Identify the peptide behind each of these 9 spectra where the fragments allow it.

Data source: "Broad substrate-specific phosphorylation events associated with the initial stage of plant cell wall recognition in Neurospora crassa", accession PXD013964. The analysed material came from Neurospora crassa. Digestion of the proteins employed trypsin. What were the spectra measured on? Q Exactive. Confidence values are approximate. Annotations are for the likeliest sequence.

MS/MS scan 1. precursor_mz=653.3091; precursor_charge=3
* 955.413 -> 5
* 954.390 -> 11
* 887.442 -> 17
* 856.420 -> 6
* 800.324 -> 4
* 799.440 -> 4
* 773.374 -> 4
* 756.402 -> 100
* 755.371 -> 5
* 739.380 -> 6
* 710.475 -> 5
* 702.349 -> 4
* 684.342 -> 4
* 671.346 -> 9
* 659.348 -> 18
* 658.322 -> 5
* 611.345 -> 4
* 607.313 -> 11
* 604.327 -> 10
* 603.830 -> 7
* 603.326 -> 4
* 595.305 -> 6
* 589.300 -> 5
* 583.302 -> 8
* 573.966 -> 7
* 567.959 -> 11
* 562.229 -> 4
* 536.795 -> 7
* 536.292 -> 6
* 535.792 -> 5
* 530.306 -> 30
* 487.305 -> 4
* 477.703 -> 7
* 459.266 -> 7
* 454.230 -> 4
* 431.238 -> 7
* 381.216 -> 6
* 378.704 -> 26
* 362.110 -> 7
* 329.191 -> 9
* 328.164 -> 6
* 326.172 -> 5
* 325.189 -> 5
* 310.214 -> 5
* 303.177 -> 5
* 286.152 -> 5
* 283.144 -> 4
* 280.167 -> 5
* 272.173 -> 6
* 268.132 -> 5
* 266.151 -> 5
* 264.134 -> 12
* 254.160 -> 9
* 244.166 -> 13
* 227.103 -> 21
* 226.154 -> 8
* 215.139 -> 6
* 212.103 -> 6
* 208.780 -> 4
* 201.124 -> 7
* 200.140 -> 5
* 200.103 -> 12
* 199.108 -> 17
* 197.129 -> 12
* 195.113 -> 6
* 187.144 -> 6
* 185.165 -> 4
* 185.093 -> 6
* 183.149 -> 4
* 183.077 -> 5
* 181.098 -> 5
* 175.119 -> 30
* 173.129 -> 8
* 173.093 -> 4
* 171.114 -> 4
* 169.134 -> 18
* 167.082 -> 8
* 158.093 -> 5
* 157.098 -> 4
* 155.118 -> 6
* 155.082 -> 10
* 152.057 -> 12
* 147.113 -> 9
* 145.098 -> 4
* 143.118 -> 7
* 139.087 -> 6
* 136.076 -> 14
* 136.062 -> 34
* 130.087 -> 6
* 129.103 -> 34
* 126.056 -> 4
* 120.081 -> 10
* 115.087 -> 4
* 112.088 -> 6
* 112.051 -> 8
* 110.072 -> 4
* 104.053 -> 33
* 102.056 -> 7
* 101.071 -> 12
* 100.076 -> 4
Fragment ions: 101.071 = immonium Q | 102.056 = immonium E | 104.053 = immonium M | 112.088 = immonium R-NH3 | 136.076 = immonium Y | 158.093 = y1-NH3 | 171.114 = a2 | 175.119 = y1 | 181.098 = b2-H2O | 199.108 = b2 | 268.132 = b3-H3PO4 | 286.152 = y2-NH3 | 303.177 = y2 | 326.172 = internal-PEV | 378.704 = y6++ | 381.216 = b4-H3PO4 | 431.238 = y3 | 454.230 = internal-PEVQ | 530.306 = y4 | 562.229 = b5-H2O | 659.348 = y5 | 702.349 = b7-H3PO4 | 739.380 = y6-NH3 | 756.402 = y6 | 800.324 = b7 | 887.442 = y7 | 954.390 = b9-H2O
Proposed peptide: TPS(+79.97)LTGYATVMPEVQQR
Estimated confidence: 0.70
Runners-up: T(+79.97)PSLTGYATVMPEVQQR (prob. 0.20); TPSLT(+79.97)GYATVMPEVQQR (prob. 0.10)
Organism: Neurospora crassa; Measured neutral mass: 1956.905 Da

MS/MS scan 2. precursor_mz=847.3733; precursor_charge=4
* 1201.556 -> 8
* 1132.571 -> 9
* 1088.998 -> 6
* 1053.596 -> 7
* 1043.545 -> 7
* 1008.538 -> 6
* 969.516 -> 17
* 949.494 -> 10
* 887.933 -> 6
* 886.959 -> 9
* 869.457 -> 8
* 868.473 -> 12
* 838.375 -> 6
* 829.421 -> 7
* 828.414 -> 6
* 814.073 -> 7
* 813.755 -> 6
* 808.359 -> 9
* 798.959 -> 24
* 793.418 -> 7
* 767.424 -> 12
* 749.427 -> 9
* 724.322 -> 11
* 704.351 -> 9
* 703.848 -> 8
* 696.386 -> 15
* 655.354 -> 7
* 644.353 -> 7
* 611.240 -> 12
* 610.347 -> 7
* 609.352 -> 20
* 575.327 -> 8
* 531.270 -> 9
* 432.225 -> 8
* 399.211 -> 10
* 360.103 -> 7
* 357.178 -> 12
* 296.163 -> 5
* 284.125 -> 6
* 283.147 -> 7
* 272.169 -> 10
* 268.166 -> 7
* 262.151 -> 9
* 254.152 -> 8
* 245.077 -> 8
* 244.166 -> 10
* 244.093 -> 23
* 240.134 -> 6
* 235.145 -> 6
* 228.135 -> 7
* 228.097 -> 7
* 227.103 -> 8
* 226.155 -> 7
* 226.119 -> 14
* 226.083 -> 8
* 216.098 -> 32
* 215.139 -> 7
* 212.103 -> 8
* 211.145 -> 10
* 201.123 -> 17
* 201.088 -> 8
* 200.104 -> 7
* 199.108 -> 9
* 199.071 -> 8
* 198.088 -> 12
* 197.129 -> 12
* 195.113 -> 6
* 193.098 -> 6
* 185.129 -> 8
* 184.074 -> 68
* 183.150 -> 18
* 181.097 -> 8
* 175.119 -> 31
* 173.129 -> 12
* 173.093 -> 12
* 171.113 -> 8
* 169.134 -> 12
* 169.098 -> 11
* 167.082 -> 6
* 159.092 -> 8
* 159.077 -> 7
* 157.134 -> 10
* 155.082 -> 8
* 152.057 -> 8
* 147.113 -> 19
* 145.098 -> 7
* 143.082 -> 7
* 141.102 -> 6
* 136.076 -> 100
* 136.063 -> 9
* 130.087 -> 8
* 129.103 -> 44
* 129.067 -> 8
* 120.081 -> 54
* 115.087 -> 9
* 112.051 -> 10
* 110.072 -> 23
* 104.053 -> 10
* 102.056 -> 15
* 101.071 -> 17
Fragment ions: 102.056 = immonium E | 104.053 = immonium M | 110.072 = immonium H | 136.076 = immonium Y | 175.119 = y1 | 262.151 = y2 | 283.147 = b3-H3PO4 | 357.178 = internal-TASP | 360.103 = internal-DDE | 399.211 = y3 | 531.270 = b10-H3PO4++ | 609.352 = y5 | 611.240 = b5 | 696.386 = y6 | 703.848 = y12-H2O++ | 704.351 = y12-H2O++ iso1 | 724.322 = b6 | 767.424 = y7 | 808.359 = y28++++ | 838.375 = b7 | 868.473 = y8 | 969.516 = y9 | 1132.571 = y10
Proposed peptide: RGS(+79.97)MVINTGYNTNMIDDEYYTTASPIHSR
Estimated confidence: 0.90
Runners-up: nothing close
Modifications: phosphorylation on S3; Precursor mass error: -3.1 ppm; Organism: Neurospora crassa; Measured neutral mass: 3385.464 Da

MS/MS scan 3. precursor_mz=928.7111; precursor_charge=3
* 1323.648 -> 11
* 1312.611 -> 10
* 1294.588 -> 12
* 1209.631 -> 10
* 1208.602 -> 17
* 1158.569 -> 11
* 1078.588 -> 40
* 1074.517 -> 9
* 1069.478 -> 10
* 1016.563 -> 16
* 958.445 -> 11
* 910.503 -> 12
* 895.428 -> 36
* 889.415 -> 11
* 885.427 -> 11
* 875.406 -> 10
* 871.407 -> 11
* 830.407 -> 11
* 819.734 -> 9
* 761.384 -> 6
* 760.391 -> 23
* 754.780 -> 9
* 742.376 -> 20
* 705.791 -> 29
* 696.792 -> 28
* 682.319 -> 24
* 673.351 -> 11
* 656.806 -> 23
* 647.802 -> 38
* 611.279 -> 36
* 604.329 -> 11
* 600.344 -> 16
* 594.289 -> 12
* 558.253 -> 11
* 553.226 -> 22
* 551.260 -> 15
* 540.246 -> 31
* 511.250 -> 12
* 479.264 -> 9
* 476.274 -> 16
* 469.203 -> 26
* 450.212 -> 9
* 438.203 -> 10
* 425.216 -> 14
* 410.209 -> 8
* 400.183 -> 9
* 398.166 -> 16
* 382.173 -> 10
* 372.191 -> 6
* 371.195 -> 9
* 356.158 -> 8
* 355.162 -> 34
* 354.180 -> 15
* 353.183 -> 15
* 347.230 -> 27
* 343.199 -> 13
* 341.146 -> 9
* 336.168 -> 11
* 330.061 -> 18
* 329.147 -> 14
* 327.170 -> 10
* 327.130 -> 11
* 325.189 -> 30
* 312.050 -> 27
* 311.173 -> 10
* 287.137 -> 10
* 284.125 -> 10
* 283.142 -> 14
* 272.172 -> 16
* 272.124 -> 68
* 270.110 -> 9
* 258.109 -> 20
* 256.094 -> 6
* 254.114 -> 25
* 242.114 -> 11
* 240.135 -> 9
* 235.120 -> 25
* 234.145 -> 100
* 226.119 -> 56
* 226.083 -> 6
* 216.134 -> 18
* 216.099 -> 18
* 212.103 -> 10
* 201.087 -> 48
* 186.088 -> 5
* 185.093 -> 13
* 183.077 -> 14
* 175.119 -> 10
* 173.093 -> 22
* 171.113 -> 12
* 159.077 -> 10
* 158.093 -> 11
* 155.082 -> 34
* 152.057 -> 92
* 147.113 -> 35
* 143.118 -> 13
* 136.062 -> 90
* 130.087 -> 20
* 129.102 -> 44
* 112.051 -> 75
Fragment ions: 129.102 = y1-H2O | 130.087 = y1-NH3 | 147.113 = y1 | 173.093 = a2 | 183.077 = b2-H2O | 201.087 = b2 | 216.134 = y2-H2O | 226.119 = internal-PGA | 234.145 = y2 | 254.114 = b3-H2O | 258.109 = internal-GAE | 270.110 = internal-DPG | 272.124 = b3 | 287.137 = internal-ATN | 341.146 = internal-DPGA | 343.199 = a4 | 347.230 = y3 | 353.183 = b4-H2O | 355.162 = internal-PGAE | 371.195 = b4 | 410.209 = b5-H2O | 438.203 = y8-H3PO4++ | 476.274 = y4 | 511.250 = b6-H2O | 604.329 = y5 | 673.351 = y6-H3PO4 | 705.791 = y13-H3PO4++ | 754.780 = y13++ | 760.391 = y7-H3PO4 | 871.407 = b10-H2O | 875.406 = y8-H3PO4 | 889.415 = b10 | 1074.517 = b12
Proposed peptide: EAAVGTTSATNASDPGAET(+79.97)DSS(+79.97)QEISK
Estimated confidence: 0.80
Runners-up: EAAVGTTSATNASDPGAET(+79.97)DS(+79.97)SQEISK (prob. 0.20)
Organism: Neurospora crassa; Measured neutral mass: 2783.111 Da

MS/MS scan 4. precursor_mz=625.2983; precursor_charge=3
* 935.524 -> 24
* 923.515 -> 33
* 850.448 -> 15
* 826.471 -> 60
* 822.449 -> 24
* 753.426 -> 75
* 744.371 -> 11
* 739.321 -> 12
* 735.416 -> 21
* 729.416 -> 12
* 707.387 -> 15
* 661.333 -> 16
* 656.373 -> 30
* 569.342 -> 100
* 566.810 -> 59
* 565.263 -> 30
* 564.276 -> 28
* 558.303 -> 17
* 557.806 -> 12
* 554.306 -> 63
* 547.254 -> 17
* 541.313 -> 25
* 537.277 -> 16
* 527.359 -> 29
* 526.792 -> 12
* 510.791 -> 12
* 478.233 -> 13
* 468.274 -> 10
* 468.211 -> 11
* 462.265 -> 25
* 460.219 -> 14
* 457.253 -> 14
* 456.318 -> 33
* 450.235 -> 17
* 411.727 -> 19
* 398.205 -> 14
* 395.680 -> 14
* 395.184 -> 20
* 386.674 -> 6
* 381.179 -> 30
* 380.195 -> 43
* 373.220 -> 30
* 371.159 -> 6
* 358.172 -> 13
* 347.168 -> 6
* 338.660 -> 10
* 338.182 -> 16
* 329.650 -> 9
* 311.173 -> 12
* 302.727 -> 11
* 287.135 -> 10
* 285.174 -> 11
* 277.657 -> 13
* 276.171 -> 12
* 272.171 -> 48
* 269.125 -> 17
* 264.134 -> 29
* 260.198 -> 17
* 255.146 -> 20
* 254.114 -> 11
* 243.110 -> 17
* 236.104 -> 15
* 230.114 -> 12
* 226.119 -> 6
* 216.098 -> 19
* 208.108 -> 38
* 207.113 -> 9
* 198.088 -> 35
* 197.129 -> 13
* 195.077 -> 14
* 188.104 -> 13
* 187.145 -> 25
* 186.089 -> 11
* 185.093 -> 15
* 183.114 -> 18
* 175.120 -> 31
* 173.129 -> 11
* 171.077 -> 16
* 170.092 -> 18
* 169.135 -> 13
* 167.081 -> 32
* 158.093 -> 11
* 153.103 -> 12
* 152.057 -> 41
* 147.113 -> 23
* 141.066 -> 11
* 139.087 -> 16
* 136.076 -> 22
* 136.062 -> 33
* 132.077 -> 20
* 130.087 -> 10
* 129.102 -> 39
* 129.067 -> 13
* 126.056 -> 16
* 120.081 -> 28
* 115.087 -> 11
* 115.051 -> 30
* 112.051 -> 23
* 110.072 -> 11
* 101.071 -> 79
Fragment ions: 101.071 = immonium Q | 115.051 = b2 | 129.102 = y1-H2O | 130.087 = y1-NH3 | 147.113 = y1 | 243.110 = b3 | 260.198 = y2 | 456.318 = y4 | 462.265 = y9++ | 510.791 = y10++ | 527.359 = y5 | 554.306 = y11++ | 729.416 = y7 | 826.471 = y8 | 923.515 = y9
Proposed peptide: GGQGTQAS(+79.97)SPPPSDAPVIK
Estimated confidence: 0.40
Runners-up: GGQGT(+79.97)QASSPPPSDAPVIK (prob. 0.25); GGQGTQASS(+79.97)PPPSDAPVIK (prob. 0.25)
Organism: Neurospora crassa; Measured neutral mass: 1872.873 Da

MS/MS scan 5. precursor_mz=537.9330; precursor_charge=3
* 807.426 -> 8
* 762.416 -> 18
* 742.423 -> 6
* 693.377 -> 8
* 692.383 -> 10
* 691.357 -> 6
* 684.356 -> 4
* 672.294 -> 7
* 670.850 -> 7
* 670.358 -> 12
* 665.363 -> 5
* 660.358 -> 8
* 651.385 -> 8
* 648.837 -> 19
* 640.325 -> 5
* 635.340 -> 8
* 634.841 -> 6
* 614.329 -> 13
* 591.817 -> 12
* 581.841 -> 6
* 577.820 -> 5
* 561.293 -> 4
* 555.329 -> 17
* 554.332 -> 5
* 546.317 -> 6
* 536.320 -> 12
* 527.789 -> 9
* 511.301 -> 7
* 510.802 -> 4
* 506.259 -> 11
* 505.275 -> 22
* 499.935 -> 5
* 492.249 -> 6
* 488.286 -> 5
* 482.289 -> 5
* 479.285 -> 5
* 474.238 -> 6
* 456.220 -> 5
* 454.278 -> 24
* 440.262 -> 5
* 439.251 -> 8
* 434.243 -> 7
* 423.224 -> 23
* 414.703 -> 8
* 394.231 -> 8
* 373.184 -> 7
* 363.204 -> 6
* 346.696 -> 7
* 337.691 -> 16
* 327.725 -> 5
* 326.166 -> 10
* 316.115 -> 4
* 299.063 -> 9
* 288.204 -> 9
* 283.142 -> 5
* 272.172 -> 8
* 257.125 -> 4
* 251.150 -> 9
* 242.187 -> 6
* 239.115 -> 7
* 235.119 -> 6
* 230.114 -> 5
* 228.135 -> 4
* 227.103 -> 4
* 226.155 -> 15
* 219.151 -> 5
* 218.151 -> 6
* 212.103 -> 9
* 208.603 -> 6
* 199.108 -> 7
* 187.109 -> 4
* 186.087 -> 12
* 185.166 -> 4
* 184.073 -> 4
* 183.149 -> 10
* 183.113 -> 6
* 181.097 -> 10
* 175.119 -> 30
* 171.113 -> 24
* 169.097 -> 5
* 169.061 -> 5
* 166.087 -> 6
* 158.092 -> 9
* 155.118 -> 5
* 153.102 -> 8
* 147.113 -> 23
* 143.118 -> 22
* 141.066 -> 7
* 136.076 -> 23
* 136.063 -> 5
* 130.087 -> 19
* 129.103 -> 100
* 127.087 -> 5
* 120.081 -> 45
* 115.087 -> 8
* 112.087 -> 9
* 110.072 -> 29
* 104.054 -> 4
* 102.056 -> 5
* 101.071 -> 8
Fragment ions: 101.071 = immonium Q | 112.087 = immonium R-NH3 | 129.103 = y1-H2O | 130.087 = y1-NH3 | 147.113 = y1 | 218.151 = y2 | 373.184 = b3 | 414.703 = b7-H3PO4++ | 456.220 = b4-H2O | 474.238 = b4 | 479.285 = y8++ | 505.275 = parent-H3PO4+++ | 527.789 = b9-H3PO4++ | 591.817 = b10-H3PO4++ | 648.837 = b11-H3PO4++ | 672.294 = b6-H3PO4 | 684.356 = b12-H3PO4++
Proposed peptide: RTDTT(+79.97)DRIIQNAK
Estimated confidence: 0.55
Runners-up: RTDT(+79.97)TDRIIQNAK (prob. 0.30); something unlisted (prob. 0.15)
Organism: Neurospora crassa; Measured neutral mass: 1610.777 Da

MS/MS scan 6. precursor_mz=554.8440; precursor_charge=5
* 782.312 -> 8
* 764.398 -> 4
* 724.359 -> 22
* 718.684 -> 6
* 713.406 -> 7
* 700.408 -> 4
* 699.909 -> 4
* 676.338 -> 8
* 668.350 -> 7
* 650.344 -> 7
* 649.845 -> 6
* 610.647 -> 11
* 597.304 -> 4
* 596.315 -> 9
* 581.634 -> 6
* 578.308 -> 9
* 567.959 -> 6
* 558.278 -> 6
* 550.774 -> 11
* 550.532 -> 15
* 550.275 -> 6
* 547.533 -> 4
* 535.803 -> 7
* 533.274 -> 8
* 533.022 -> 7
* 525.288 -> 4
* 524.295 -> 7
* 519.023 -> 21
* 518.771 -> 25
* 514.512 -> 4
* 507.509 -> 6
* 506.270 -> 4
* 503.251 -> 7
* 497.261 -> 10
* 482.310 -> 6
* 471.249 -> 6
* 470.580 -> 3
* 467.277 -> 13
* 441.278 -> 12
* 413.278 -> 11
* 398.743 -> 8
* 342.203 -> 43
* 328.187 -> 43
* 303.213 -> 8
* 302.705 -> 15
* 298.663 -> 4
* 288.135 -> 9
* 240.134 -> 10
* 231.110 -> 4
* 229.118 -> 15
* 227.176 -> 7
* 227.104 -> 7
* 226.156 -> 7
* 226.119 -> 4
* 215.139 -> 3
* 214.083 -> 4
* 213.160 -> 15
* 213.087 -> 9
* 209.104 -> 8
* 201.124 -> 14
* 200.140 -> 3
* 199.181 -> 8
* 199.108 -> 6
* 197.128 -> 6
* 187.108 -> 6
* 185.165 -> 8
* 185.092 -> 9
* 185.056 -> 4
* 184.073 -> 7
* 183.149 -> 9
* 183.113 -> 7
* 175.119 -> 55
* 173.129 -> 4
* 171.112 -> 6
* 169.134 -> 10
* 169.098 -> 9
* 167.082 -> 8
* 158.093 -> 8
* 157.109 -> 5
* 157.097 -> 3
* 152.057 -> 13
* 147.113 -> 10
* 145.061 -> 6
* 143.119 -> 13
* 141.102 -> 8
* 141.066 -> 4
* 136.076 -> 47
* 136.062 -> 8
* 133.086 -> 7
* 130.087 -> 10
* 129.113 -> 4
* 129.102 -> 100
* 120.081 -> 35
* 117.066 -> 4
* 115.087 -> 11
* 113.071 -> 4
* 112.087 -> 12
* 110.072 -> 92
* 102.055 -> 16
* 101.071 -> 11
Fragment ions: 102.055 = immonium E | 110.072 = immonium H | 112.087 = immonium R-NH3 | 129.113 = immonium R | 136.076 = immonium Y | 143.119 = a2 | 157.109 = y1-H2O | 158.093 = y1-NH3 | 171.112 = b2 | 175.119 = y1 | 240.134 = b3-H3PO4 | 398.743 = y7++ | 467.277 = y8++ | 482.310 = y4 | 535.803 = y9++ | 649.845 = y11++ | 650.344 = y11++ iso1
Proposed peptide: GLS(+79.97)PSYNNADDEENNHHASRPPLR
Estimated confidence: 0.75
Runners-up: GLSPSY(+79.97)NNADDEENNHHASRPPLR (prob. 0.10); GLSPS(+79.97)YNNADDEENNHHASRPPLR (prob. 0.05)
Organism: Neurospora crassa; Measured neutral mass: 2769.184 Da

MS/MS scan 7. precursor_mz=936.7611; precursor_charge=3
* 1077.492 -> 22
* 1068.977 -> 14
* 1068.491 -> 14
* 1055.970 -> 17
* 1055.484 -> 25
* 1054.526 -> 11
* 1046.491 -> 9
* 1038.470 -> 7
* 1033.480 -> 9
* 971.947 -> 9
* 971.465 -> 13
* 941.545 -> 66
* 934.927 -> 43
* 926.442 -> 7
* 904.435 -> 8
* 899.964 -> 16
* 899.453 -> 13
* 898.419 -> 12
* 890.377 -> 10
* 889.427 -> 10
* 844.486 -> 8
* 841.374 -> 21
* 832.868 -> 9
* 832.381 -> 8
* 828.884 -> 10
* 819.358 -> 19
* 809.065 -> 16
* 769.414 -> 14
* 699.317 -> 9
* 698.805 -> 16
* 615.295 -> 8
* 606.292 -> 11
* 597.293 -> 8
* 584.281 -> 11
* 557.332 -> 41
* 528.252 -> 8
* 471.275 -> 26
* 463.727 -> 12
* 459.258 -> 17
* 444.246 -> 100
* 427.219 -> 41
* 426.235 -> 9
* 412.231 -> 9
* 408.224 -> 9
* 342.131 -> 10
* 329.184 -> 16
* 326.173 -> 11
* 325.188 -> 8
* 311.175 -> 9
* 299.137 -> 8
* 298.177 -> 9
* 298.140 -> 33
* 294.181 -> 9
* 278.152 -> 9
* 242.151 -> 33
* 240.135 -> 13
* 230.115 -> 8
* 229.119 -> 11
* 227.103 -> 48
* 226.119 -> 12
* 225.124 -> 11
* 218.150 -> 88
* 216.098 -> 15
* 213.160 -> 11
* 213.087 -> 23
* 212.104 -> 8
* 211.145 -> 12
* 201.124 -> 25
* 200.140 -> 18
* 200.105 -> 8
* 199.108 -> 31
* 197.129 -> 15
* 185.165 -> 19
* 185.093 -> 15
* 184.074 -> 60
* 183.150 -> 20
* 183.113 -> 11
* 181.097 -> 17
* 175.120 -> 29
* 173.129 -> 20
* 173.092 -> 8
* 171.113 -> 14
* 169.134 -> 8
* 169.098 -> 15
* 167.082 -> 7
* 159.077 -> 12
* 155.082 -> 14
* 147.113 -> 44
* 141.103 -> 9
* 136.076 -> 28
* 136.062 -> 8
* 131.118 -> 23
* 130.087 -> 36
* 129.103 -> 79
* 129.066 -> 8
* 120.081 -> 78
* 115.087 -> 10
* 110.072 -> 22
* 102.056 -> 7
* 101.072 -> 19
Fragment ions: 102.056 = immonium E | 120.081 = immonium F | 129.103 = y1-H2O | 130.087 = y1-NH3 | 147.113 = y1 | 185.093 = b2-H3PO4 | 200.140 = y2-H2O | 201.124 = y2-NH3 | 212.104 = internal-GTA-H2O | 218.150 = y2 | 230.115 = internal-GTA | 298.140 = internal-PEA | 326.173 = internal-PDI | 329.184 = y3-H2O | 342.131 = internal-DEP | 412.231 = internal-TPGR | 426.235 = y4-H2O | 427.219 = y4-NH3 | 444.246 = y4 | 557.332 = y5 | 606.292 = b12-H3PO4++ | 769.414 = y7 | 809.065 = y22+++ | 841.374 = b16-H3PO4++ | 890.377 = b16++ | 899.453 = y8-NH3 | 934.927 = y16-NH3++ | 971.465 = b18-H3PO4++ | 1068.977 = b19++ | 1077.492 = b20-H3PO4++
Proposed peptide: TT(+79.97)TPGRGTARDDEPEDLFPDIPEAK
Estimated confidence: 0.40
Runners-up: T(+79.97)TTPGRGTARDDEPEDLFPDIPEAK (prob. 0.30); TTT(+79.97)PGRGTARDDEPEDLFPDIPEAK (prob. 0.20)
Organism: Neurospora crassa; Measured neutral mass: 2807.261 Da

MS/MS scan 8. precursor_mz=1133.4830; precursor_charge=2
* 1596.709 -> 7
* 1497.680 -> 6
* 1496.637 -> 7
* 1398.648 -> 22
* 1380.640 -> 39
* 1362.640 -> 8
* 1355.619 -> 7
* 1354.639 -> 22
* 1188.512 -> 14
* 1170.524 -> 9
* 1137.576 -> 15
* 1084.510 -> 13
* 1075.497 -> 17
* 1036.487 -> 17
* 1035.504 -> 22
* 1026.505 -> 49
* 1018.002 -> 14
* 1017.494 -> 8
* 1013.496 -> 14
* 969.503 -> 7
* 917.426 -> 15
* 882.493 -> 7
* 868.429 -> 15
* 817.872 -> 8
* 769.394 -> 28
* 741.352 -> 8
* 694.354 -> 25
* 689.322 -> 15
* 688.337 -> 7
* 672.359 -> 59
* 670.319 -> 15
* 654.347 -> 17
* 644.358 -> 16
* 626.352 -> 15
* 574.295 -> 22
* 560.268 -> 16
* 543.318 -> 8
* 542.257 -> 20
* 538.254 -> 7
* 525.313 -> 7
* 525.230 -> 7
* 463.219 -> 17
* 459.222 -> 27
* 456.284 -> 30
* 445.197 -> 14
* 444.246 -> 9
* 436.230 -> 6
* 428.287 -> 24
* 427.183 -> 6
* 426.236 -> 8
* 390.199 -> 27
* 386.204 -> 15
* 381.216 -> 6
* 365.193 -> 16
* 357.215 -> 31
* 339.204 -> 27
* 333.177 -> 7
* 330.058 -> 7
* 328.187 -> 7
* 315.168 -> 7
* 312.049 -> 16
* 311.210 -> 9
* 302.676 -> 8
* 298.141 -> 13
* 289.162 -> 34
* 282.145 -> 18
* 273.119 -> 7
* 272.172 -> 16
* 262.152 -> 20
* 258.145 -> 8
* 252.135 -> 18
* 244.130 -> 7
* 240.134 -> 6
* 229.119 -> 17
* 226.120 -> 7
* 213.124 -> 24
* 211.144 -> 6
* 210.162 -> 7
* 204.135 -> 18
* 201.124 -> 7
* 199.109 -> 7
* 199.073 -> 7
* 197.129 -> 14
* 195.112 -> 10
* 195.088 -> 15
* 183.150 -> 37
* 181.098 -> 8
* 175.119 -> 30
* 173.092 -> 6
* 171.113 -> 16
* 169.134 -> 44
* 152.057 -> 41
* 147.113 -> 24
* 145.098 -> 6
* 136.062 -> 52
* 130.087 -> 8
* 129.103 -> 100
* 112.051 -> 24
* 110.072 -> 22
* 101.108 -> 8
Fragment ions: 101.108 = a1 | 129.103 = y1-H2O | 130.087 = y1-NH3 | 147.113 = y1 | 210.162 = b2-H2O | 211.144 = b2-NH3 | 258.145 = y2-H2O | 315.168 = y3-H2O | 328.187 = internal-VEV | 333.177 = y3 | 339.204 = b3-H2O | 357.215 = b3 | 390.199 = y4 | 428.287 = a4 | 445.197 = internal-EVSE | 456.284 = b4 | 459.222 = y5-H3PO4 | 543.318 = b5 | 560.268 = y6-H3PO4 | 644.358 = a6 | 654.347 = b6-H2O | 672.359 = b6 | 688.337 = y8-H3PO4 | 882.493 = b8 | 1496.637 = y16-H3PO4
Proposed peptide: KVEVSEPLSGSES(+79.97)AGATS(+79.97)GGEK
Estimated confidence: 0.55
Runners-up: KVEVSEPLSGS(+79.97)ESAGATS(+79.97)GGEK (prob. 0.20); KVEVSEPLS(+79.97)GSESAGATS(+79.97)GGEK (prob. 0.15); KVEVSEPLSGSES(+79.97)AGAT(+79.97)SGGEK (prob. 0.05)
Organism: Neurospora crassa; Measured neutral mass: 2264.951 Da

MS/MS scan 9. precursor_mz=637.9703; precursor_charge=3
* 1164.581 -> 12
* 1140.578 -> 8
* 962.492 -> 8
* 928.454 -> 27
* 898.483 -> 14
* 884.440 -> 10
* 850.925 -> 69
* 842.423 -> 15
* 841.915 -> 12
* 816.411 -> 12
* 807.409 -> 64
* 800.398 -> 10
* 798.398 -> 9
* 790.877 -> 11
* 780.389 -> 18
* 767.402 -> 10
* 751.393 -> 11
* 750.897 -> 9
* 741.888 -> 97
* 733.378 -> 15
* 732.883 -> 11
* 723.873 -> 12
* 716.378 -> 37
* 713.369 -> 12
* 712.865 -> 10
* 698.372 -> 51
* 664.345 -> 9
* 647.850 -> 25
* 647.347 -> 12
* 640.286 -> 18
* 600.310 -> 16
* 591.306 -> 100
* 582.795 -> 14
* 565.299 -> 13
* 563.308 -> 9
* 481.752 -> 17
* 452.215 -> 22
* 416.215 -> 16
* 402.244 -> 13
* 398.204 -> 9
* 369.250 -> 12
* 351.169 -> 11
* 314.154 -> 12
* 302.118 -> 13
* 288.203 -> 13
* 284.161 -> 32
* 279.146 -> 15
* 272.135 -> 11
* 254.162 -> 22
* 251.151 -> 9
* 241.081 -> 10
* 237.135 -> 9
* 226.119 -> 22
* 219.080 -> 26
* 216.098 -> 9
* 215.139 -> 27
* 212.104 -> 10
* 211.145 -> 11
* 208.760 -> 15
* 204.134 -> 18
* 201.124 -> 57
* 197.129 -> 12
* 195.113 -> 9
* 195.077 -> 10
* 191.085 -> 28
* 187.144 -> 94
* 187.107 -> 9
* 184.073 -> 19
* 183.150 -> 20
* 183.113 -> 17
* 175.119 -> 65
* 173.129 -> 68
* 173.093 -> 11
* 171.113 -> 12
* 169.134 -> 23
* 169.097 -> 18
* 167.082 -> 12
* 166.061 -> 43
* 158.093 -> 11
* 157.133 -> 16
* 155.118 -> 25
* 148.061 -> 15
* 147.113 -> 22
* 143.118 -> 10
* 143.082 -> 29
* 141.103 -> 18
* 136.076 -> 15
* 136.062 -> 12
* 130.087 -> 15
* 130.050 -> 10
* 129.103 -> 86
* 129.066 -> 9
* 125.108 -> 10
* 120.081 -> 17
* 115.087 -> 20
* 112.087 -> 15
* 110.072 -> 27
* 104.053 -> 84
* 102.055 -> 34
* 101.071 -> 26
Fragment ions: 104.053 = immonium M | 112.087 = immonium R-NH3 | 158.093 = y1-NH3 | 173.129 = a2 | 175.119 = y1 | 183.113 = b2-H2O | 201.124 = b2 | 272.135 = y2-NH3 | 314.154 = b3-H2O | 402.244 = y3 | 591.306 = y11-H3PO4++ | 640.286 = y11++ | 647.347 = y6 | 647.850 = y12-H3PO4++ | 698.372 = y13-H3PO4++ | 716.378 = y7-H3PO4 | 741.888 = y14-H3PO4++ | 790.877 = y14++ | 807.409 = y15-H3PO4++ | 850.925 = y16-H3PO4++ | 928.454 = y9-H3PO4
Proposed peptide: LSMSTIPRPDS(+79.97)SASLNR
Estimated confidence: 0.90
Runners-up: LSMSTIPRPDSS(+79.97)ASLNR (prob. 0.05)
Modifications: phosphorylation on S11; Precursor mass error: -1.6 ppm; Organism: Neurospora crassa; Measured neutral mass: 1910.889 Da